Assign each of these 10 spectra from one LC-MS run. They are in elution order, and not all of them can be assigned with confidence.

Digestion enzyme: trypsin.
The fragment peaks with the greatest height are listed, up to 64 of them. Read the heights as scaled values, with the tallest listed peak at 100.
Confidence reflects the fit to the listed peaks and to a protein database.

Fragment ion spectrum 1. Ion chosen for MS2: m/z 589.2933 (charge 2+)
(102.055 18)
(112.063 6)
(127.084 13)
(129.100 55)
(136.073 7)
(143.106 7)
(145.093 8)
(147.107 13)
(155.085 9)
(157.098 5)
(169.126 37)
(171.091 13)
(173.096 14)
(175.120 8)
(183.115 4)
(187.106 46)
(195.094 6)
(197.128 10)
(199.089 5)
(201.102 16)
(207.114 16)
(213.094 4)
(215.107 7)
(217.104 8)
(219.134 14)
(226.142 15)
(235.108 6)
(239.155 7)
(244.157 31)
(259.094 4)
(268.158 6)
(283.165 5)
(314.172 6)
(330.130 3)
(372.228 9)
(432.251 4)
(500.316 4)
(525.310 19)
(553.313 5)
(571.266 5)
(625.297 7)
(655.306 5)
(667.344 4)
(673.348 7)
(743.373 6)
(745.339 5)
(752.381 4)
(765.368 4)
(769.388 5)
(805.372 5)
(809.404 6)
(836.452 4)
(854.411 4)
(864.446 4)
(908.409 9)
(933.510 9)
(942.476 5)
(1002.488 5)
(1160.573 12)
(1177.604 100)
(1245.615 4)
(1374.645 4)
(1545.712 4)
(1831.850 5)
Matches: unassigned

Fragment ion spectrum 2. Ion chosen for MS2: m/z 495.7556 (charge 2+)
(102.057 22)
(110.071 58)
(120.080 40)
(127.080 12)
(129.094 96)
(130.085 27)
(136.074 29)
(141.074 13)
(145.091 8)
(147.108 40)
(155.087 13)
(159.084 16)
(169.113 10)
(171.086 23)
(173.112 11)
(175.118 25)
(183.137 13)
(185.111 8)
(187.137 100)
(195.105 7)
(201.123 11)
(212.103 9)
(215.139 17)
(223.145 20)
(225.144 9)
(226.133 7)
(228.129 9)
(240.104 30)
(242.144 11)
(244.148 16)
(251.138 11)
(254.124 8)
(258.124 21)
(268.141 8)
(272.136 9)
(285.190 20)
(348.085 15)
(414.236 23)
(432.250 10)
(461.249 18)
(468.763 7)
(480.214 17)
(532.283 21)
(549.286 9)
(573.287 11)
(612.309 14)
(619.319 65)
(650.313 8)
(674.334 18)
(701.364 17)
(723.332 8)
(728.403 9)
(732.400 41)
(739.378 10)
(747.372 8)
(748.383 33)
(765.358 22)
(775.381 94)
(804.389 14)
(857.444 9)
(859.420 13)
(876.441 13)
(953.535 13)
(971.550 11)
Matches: {"EQLSAANTR via the M+1 peak": "90%"}
Molecular formula: C39H68N14O16
Ion assignments:
y6 619.319
y7 732.400
y1 175.118
a1 102.057
y5 532.283
y4 461.249

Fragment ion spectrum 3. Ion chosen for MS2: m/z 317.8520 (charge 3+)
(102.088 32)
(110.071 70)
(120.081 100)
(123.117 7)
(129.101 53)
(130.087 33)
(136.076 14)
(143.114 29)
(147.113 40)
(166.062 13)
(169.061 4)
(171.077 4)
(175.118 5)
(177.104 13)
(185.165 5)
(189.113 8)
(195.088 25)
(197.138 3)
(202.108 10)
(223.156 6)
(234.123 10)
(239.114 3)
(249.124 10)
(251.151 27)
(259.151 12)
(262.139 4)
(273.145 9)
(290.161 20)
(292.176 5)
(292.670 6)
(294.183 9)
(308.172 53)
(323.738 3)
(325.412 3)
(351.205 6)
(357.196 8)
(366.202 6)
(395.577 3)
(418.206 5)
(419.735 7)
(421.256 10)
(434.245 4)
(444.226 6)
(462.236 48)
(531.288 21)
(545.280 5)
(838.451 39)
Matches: {"LHGLPT(-18.01)GFK": "90%"}
Molecular formula: C46H70N12O10
Ion assignments:
F immonium 120.081
H immonium 110.071
b3 308.172
y1-H2O 129.101
y1 147.113
y8 838.451
y1-NH3 130.087
b2 251.151
internal-HG 195.088
y5 531.288
b3-H2O 290.161
b4 421.256
y2 294.183
y8^2+ 419.735
a2 223.156
y3 351.205
b6-H2O^2+ 292.176
y4 434.245

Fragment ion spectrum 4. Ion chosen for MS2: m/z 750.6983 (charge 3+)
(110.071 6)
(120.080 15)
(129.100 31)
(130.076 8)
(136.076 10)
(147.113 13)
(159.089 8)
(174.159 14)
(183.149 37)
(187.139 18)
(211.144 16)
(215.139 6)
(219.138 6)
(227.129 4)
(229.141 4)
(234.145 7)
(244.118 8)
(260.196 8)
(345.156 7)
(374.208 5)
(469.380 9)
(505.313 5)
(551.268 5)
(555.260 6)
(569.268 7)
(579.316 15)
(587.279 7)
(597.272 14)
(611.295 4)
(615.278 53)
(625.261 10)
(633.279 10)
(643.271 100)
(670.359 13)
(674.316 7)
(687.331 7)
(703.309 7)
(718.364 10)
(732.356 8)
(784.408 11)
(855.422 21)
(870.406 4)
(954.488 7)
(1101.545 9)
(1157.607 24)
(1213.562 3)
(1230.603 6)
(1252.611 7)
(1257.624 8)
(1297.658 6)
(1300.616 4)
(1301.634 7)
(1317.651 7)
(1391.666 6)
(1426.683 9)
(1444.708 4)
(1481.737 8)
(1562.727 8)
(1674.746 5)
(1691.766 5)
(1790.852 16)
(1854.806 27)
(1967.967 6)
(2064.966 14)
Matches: {"LAPIYENM(+15.99)AEFVHEAEELK via the M+1 peak": "98%"}
Molecular formula: C101H153N23O33S
Ion assignments:
y15 1854.806
y7 855.422
F immonium 120.080
y17 2064.966
y1 147.113
Y immonium 136.076
y6 718.364
y9 1101.545
y2 260.196
y13 1562.727
y8 954.488
y11 1301.634
H immonium 110.071
y10 1230.603
y14 1691.766
y14-NH3 1674.746
internal-PIY 374.208
y10-NH3 1213.562

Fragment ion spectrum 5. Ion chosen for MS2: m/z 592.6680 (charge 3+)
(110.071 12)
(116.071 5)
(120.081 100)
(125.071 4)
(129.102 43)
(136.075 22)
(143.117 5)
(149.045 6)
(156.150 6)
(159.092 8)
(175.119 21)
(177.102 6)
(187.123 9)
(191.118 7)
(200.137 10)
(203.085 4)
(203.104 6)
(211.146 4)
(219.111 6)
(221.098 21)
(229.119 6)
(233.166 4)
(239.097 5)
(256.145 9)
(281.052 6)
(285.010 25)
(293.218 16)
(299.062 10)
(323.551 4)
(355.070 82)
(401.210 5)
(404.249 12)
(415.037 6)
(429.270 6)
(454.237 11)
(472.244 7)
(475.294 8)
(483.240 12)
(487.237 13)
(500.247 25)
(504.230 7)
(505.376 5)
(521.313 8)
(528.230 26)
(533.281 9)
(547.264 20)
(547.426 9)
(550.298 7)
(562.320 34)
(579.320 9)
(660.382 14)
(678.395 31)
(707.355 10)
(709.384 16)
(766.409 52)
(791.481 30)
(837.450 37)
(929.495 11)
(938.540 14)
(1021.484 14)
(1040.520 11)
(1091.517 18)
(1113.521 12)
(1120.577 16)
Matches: {"LGAIHSVIFAGFSAGSLK via the M+1 peak": "99%"}
Molecular formula: C83H131N21O22
Ion assignments:
F immonium 120.081
y8 766.409
y1-H2O 129.102
y9 837.450
y6 562.320
b7 678.395
b8 791.481
y7 709.384
b9 938.540
b7-H2O 660.382
H immonium 110.071
y4 404.249
b6 579.320
y5 475.294
a2 143.117

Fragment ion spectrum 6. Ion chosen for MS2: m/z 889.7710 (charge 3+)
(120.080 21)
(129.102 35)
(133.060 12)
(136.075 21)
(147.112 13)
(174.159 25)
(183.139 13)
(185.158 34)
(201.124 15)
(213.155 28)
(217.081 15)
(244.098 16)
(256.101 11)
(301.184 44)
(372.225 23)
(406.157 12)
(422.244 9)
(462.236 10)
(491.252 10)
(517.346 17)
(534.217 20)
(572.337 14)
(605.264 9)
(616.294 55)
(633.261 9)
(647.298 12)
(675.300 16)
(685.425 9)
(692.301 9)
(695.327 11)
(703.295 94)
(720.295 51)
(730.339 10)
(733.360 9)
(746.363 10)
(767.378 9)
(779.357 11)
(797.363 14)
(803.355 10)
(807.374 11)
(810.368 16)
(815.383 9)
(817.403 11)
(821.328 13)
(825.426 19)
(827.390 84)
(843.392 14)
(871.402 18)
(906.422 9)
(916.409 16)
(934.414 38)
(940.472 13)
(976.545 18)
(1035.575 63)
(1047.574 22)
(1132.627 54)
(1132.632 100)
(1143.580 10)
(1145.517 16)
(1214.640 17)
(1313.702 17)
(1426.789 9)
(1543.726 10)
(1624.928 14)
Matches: {"VTFNVKWEDDDANPPLSEVISYK via the M+1 peak": "85%"}
Molecular formula: C121H180N28O40
Ion assignments:
y9 1035.575
y10 1132.627
y1-H2O 129.102
Y immonium 136.075
F immonium 120.080
b11^2+ 675.300
b2 201.124
y1 147.112
b14-H2O^2+ 807.374
b4 462.236

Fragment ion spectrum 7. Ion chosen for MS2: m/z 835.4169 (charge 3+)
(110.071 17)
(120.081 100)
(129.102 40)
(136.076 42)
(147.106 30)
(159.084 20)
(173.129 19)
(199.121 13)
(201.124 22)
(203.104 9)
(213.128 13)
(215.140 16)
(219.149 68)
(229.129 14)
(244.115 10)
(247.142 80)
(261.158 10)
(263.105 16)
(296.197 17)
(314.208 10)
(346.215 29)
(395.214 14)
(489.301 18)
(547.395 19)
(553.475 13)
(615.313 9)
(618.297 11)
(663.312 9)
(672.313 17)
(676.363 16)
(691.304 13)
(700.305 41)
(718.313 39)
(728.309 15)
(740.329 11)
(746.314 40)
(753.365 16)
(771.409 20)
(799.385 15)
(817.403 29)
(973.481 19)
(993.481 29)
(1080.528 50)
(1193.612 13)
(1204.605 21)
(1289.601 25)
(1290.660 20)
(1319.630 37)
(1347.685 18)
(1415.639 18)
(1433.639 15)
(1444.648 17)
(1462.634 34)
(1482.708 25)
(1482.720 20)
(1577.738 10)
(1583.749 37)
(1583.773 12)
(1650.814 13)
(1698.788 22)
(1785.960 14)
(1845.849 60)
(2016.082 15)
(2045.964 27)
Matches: no reliable match

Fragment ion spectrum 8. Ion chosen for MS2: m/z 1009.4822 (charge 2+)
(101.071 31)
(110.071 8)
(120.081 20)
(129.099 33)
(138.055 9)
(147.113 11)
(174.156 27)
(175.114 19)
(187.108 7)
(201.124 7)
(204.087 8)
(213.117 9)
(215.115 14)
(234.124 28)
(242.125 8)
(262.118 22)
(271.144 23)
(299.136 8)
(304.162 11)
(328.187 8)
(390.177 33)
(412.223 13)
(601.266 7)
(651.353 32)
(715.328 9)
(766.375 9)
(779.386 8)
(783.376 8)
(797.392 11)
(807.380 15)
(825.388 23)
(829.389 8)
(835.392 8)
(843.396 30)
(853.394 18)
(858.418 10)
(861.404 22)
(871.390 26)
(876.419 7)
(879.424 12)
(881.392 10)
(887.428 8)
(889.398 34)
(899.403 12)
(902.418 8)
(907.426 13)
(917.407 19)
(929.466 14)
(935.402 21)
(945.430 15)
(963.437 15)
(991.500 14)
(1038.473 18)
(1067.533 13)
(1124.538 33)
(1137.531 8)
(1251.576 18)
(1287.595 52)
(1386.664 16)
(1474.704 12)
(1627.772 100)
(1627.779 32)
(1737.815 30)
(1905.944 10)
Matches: {"NFQPGSVYNPFDFSLER via the M+1 peak": "99%"}
Molecular formula: C93H129N23O28
Ion assignments:
y14 1627.772
y10 1287.595
b3 390.177
y9 1124.538
y5 651.353
Q immonium 101.071
y15-H2O 1737.815
a2 234.124
b2 262.118
F immonium 120.081
b11 1251.576
y11 1386.664
y2 304.162
y6 766.375

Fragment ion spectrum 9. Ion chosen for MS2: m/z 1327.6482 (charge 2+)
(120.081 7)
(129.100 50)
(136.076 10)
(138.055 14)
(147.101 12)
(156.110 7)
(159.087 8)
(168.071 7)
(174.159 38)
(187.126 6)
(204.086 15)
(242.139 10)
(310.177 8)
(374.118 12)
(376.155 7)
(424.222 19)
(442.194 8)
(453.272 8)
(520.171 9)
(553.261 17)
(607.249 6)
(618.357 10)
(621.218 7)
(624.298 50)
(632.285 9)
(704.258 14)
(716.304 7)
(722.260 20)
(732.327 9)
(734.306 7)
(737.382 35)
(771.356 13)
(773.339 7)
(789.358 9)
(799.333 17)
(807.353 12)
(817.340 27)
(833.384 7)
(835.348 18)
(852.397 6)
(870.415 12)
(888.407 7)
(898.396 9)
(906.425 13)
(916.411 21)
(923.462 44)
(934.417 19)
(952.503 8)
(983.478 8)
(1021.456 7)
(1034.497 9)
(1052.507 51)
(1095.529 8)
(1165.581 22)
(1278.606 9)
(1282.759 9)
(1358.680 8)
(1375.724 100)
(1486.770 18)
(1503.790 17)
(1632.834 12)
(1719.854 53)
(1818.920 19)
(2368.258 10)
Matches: {"TTGAEM(+15.99)DLVSEQPLIEWLAENYK via the M+1 peak": "90%"}
Molecular formula: C117H181N27O41S
Ion assignments:
y11 1375.724
y14 1719.854
y8 1052.507
y1-H2O 129.100
y5 624.298
y7 923.462
y6 737.382
b8-H2O 817.340
y9 1165.581
b9-H2O 916.411
b7 722.260
y3 424.222
b9 934.417
y15 1818.920
y12-NH3 1486.770
b8 835.348
y4 553.261
y12 1503.790
b7-H2O 704.258
b8-CH4SO 771.356
y7-NH3 906.425
a8 807.353
b9-CH4SO 870.415
y13 1632.834
Y immonium 136.076
y8-H2O 1034.497
b5-H2O 442.194
internal-PLIE 453.272
y11-NH3 1358.680
y2 310.177
b10 1021.456
internal-M(+15.99)DL 376.155
b6 607.249

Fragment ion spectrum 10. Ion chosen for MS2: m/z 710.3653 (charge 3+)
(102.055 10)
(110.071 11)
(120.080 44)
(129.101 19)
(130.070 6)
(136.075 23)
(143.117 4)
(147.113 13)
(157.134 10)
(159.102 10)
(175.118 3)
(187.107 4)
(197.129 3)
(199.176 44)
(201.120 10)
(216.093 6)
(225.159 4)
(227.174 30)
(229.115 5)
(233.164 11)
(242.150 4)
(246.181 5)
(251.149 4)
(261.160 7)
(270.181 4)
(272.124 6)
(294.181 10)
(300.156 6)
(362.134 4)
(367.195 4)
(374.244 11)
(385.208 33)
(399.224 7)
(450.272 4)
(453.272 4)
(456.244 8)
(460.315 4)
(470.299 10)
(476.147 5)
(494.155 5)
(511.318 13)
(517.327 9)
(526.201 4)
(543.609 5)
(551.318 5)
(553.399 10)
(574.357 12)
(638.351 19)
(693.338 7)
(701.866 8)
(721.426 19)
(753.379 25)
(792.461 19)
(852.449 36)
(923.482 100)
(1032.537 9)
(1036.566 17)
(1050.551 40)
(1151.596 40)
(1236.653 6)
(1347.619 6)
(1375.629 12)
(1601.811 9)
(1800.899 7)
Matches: {"LIFIN(+0.98)GSM(+15.99)SVEEAFNTLVK": "90%"}
Molecular formula: C96H153N21O31S
Ion assignments:
F immonium 120.080
y9 1050.551
b2 227.174
y1-H2O 129.101
y7 792.461
y6 721.426
y1 147.113
y5 574.357
b3 374.244
E immonium 102.055
y9-H2O 1032.537
y11 1236.653
y2 246.181
y4 460.315